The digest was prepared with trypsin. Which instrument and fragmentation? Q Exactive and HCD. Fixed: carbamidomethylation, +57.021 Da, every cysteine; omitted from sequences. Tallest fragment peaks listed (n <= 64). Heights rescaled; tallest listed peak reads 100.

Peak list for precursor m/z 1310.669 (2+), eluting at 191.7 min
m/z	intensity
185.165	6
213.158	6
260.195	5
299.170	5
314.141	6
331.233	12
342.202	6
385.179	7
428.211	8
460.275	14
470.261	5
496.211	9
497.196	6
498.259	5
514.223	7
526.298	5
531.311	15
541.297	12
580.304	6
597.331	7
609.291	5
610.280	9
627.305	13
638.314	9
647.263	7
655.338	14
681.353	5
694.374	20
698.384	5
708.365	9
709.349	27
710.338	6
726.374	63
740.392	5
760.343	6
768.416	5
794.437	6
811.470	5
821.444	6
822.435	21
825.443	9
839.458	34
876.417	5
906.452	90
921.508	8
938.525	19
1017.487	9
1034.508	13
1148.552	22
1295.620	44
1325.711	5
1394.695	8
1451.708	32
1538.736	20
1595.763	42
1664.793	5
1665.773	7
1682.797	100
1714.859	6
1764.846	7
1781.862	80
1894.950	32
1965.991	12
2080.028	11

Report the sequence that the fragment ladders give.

The precursor has m/z 1310.669 and charge 2+, which gives a neutral mass of 2619.323 Da.

For the y series, read from the C-terminus and start from water plus a proton (19.018):
y2 260.195: +241.177 = a gap, perhaps K + L/I
y3 331.233: +71.038 = A
y4 460.275: +129.042 = E
y5 531.311: +71.036 = A
y6 694.374: +163.063 = Y
y8 906.452: +212.078 = a gap, perhaps D + P
y9 1034.508: +128.056 = Q
y10 1148.552: +114.044 = N
y11 1295.620: +147.068 = F
y12 1394.695: +99.075 = V
y13 1451.708: +57.013 = G
y14 1538.736: +87.028 = S
y15 1595.763: +57.027 = G
y16 1682.797: +87.034 = S
y17 1781.862: +99.065 = V
y18 1894.950: +113.088 = L/I
y19 1965.991: +71.041 = A
y20 2080.028: +114.037 = N
Intact peptide (MH+) less the final y ion: 540.30 = a stretch that the mass alone does not identify

The b series is read from the N-terminus and starts from a proton (1.007):
b2 213.158: +212.151 = a gap, perhaps L/I + V
b3 342.202: +129.044 = E
b? 470.261: +128.059 = a gap, perhaps Q, or A + G
b? 541.297: +71.036 = A
b? 655.338: +114.041 = N
b? 726.374: +71.036 = A
b? 839.458: +113.084 = L/I
b? 938.525: +99.067 = V
b? 1325.711: +387.186 = a stretch that the mass alone does not identify

Together the steps give [212.151]E[128.059]ANALVSGSGVFNQ[212.078]YAEA[241.177], with each open stretch written as its mass. L = Leu or Ile.

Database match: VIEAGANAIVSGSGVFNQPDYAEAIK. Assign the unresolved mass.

212.151 Da is VI, whose residues add up to 212.152.
128.059 Da is AG, whose residues add up to 128.059.
212.078 Da is PD, whose residues add up to 212.080.
241.177 Da is IK, whose residues add up to 241.179.
The whole peptide comes to 2619.318 Da, against 2619.323 measured.

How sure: near certain
Identified fragments: y16 = 1682.797, y8 = 906.452, y17 = 1781.862, b8 = 726.374, y11 = 1295.620, y15 = 1595.763, b9 = 839.458, y18 = 1894.950, y13 = 1451.708, b8-NH3 = 709.349, y10 = 1148.552, b9-NH3 = 822.435, y6 = 694.374, y14 = 1538.736, b10 = 938.525, y5 = 531.311, y4 = 460.275, b7 = 655.338, y9 = 1034.508, y19 = 1965.991, b6 = 541.297, y3 = 331.233, y20 = 2080.028, b8-H2O = 708.365, y9-NH3 = 1017.487, b7-NH3 = 638.314, y12 = 1394.695, b10-NH3 = 921.508, y17-NH3 = 1764.846, y16-NH3 = 1665.773, int. PDYAEA = 647.263, a2 = 185.165, b3 = 342.202, b18 = 1714.859, b2 = 213.158, b9-H2O = 821.444, int. NAI = 299.170, b15 = 1325.711, b5 = 470.261, y16-H2O = 1664.793, y2 = 260.195, a8 = 698.384